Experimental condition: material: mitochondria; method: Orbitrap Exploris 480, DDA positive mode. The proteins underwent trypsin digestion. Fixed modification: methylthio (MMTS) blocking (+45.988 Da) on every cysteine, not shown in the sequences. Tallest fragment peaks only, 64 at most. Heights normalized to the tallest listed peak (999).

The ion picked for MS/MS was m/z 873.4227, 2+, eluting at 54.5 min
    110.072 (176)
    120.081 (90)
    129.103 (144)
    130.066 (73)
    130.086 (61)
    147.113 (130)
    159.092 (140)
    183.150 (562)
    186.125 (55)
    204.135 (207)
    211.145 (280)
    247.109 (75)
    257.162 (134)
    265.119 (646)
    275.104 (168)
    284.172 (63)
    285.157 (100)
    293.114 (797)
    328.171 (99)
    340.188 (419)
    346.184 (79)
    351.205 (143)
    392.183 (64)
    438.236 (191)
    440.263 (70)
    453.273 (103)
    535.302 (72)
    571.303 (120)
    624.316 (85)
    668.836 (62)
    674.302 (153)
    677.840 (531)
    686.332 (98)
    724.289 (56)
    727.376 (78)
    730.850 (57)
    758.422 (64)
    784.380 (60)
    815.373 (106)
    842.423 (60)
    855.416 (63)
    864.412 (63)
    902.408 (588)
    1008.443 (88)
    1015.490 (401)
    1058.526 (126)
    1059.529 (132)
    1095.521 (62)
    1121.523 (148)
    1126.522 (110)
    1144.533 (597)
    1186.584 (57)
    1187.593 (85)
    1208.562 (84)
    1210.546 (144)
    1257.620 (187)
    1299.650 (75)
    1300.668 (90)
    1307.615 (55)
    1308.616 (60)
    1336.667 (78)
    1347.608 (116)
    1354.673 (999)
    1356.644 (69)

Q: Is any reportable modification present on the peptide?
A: No, there is none to report.

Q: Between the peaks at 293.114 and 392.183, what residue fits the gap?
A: A difference of 99.069 is observed; it matches valine (V), residue mass 99.068.

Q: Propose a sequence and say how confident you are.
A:
1. EYVPIEISEDMVGHK: 99%

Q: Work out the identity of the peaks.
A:
ion	m/z
y1	147.113
y2	284.172
y4	440.263
y5	571.303
y6	686.332
y7	815.373
y8	902.408
y9	1015.490
y10	1144.533
y11	1257.620
y12	1354.673
y12^2+	677.840
y13^2+	727.376
b2	293.114
b3	392.183
y1-H2O	129.103
y1-NH3	130.086
y10-H2O	1126.522
y12-H2O	1336.667
y12-H2O^2+	668.836
b2-H2O	275.104
a2	265.119
internal PI-CO	183.150
internal PI	211.145
internal PIE	340.188
internal PIEI	453.273
H immonium	110.072

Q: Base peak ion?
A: m/z 1354.673 corresponds to y12, i.e. the last 12 residues (PIEISEDMVGHK), charge 1+.